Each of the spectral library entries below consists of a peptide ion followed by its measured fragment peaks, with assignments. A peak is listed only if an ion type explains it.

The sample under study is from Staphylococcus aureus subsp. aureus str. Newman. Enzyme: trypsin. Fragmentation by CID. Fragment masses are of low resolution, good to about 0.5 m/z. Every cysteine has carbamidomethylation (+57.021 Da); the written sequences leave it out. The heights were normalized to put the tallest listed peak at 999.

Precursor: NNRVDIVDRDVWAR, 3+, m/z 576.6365
BEGIN PEAKS
401.89(383) <y6++>
432.38(40) <y3>
531.40(106) <y4>
541.75(86) <b9++>
565.50(999) <y9++>
599.38(519) <b5 or b10++>
623.17(111) <y10++>
777.74(134) <b13++>
926.54(102) <b8>
927.62(48) <b8 iso1>
END PEAKS
Certainty: 99%

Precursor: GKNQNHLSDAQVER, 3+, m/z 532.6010
BEGIN PEAKS
186.14(52) <b2>
340.28(92) <b6++>
396.78(221) <b7++>
403.23(68) <y3>
411.21(43) <b4-NH3>
440.43(63) <b8++>
459.29(65) <y8++>
497.67(163) <b9++>
584.91(54) <y10++>
602.33(195) <y5>
648.85(61) <y11++>
662.34(33) <b6-NH3>
679.46(155) <b6>
680.36(40) <b6 iso1>
706.06(999) <y12++>
717.37(172) <y6>
804.41(639) <y7>
805.38(153) <y7 iso1>
917.47(98) <y8>
918.49(35) <y8 iso1>
END PEAKS
Certainty: 99%

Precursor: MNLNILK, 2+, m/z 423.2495
BEGIN PEAKS
130.12(46) <y1-NH3>
147.18(169) <y1>
229.10(107) <b2-NH3>
246.12(358) <b2>
260.28(115) <y2>
359.33(97) <b3>
373.41(73) <y3>
414.74(851) <p-H2O++>
487.34(244) <y4>
569.35(76) <b5-NH3>
586.31(98) <b5>
600.43(999) <y5>
601.33(32) <y5 iso1>
682.34(170) <b6-NH3>
697.43(151) <y6-NH3>
699.46(144) <b6>
714.46(863) <y6>
715.43(43) <y6 iso1>
END PEAKS
Certainty: 99%

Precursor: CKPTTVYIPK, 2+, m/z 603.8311
BEGIN PEAKS
226.21(43) <y2-H2O>
244.12(131) <y2>
271.11(211) <b2-H2O>
289.11(116) <b2>
520.38(25) <y4>
588.24(41) <b5>
594.62(685) <p-H2O++>
687.42(30) <b6>
720.46(30) <y6>
803.48(25) <y7-H2O>
850.42(40) <b7>
918.63(999) <y8>
919.57(202) <y8 iso1>
945.58(52) <b8-H2O>
963.56(326) <b8>
964.63(47) <b8 iso1>
END PEAKS
Certainty: 99%